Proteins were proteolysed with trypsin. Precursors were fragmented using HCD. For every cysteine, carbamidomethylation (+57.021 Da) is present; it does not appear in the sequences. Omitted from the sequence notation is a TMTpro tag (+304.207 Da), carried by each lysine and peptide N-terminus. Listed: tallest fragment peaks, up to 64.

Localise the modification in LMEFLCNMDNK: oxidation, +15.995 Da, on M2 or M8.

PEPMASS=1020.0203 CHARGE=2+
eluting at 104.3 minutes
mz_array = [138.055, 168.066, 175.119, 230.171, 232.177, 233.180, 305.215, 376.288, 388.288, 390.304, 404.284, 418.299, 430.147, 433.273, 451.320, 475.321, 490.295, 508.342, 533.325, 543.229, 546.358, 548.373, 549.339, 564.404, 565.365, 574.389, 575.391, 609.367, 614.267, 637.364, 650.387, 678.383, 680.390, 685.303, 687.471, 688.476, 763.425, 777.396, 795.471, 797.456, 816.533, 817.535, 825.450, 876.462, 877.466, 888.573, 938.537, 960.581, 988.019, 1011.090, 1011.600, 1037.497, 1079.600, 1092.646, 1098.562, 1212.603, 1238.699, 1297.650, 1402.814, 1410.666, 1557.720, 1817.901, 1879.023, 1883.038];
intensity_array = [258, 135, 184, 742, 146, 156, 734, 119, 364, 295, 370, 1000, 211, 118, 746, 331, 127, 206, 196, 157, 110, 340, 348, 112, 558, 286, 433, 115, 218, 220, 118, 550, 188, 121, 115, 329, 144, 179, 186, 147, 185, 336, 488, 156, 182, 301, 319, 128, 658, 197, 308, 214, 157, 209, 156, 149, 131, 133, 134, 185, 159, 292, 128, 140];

LMEFLCNM(ox)DNK, with M8 as the site. Judged by b_2 at 549.339, b_3 at 678.383 and b_4 at 825.450, the fit is to M8 and not to M2.

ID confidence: firm, 99%
Interpreted peaks: y_1 (451.320), y_2 (565.365), y_3 (680.390), b_1 (418.299), b_2 (549.339), b_3 (678.383), b_4 (825.450), b_5 (938.537), b_6 (1098.562), b_7 (1212.603), y_4-CH4SO (763.425), y_5-CH4SO (877.466), y_6-CH4SO (1037.497), y_8-CH4SO (1297.650), b_9-CH4SO (1410.666), a_1 (390.304), a_3 (650.387), a_4 (797.456), parent-CH4SO++ (988.019), whole tag (305.215)